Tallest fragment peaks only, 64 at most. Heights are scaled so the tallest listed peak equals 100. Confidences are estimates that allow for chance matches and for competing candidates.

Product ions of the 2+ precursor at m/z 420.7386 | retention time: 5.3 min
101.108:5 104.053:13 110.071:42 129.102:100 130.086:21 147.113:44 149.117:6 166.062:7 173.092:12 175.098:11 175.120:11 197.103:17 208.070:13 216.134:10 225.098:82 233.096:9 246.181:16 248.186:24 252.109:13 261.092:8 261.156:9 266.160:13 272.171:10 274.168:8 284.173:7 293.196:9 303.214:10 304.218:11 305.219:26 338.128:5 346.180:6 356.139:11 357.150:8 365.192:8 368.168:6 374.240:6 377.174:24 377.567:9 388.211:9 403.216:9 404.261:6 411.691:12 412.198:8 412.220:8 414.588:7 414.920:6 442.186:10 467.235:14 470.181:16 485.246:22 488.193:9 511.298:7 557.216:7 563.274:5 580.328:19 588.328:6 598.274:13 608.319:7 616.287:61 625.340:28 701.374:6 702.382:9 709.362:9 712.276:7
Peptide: SKNHLNK (near certain, 99%)
Modifications: none | Calculated monoisotopic mass: 839.4613 Da | Precursor mass error: +1.5 ppm | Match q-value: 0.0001 | Species: Akkermansia muciniphila | Measured neutral mass: 839.463 Da
Peaks accounted for: immonium K = 101.108; immonium H = 110.071; y1-H2O = 129.102; y1-NH3 = 130.086; y1 = 147.113; b2 = 216.134; y2 = 261.156; int(NHL) = 365.192; y3 = 374.240; parent-NH3++ = 412.220; b4 = 467.235; y4 = 511.298; y5-NH3 = 608.319; y5 = 625.340

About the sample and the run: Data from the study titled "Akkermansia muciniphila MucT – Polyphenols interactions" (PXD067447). This sample is of Akkermansia muciniphila ATCC BAA-835 origin. Cell pellets lysed by sonication in Tris buffer, proteins reduced, alkylated and trypsin digested; peptides analysed by nanoLC-MS/MS on an nLC1000 with an Orbitrap Exploris 480. Conditions of this sample: strain: MucT (ATCC BAA-835); material: cells; medium: basal medium; treatment: vehicle control; time: 21 h. Digest: trypsin. The mass spectrometer used was Orbitrap Exploris 480, with HCD as the fragmentation method.